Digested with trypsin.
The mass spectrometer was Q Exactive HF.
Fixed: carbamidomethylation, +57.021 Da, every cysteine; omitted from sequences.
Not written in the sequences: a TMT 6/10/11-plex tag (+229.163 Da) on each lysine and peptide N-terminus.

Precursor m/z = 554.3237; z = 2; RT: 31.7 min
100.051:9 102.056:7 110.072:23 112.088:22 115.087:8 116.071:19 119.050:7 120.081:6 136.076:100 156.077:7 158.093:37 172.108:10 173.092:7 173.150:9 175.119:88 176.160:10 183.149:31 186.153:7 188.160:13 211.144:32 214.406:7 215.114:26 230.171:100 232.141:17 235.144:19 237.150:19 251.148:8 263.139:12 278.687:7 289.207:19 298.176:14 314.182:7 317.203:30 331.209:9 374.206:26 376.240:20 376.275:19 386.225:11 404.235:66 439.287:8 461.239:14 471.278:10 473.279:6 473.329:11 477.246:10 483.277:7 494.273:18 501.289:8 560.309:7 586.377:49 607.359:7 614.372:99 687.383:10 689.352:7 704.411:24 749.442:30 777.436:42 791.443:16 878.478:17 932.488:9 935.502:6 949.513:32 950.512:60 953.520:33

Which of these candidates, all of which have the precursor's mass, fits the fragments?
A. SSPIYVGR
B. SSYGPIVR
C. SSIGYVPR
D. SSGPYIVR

Choice A, SSPIYVGR. Count of matched b and y ions: 12 for A, 5 for B, 5 for C and 5 for D.

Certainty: high
Fragment assignments: imm. Y = 136.08 | whole tag = 230.17 | b4 = 614.37 | y1 = 175.12 | b2 = 404.24 | a4 = 586.38 | b5 = 777.44 | y1-NH3 = 158.09 | int PI = 211.14 | int PI-CO = 183.15 | a5 = 749.44 | b1 = 317.20 | y2-NH3 = 215.11 | int PIY = 374.21 | y6 = 704.41 | imm. R-NH3 = 112.09 | a2 = 376.24 | int YV-CO = 235.14 | a1 = 289.21 | y4 = 494.27 | y2 = 232.14 | y7 = 791.44 | int SPIY = 461.24 | int SPI = 298.18 | int YV = 263.14 | b2-H2O = 386.23 | y6-NH3 = 687.38 | y4-NH3 = 477.25 | y3 = 331.21 | b3 = 501.29 | y5 = 607.36 | b3-H2O = 483.28 | y3-NH3 = 314.18 | int PIYV = 473.28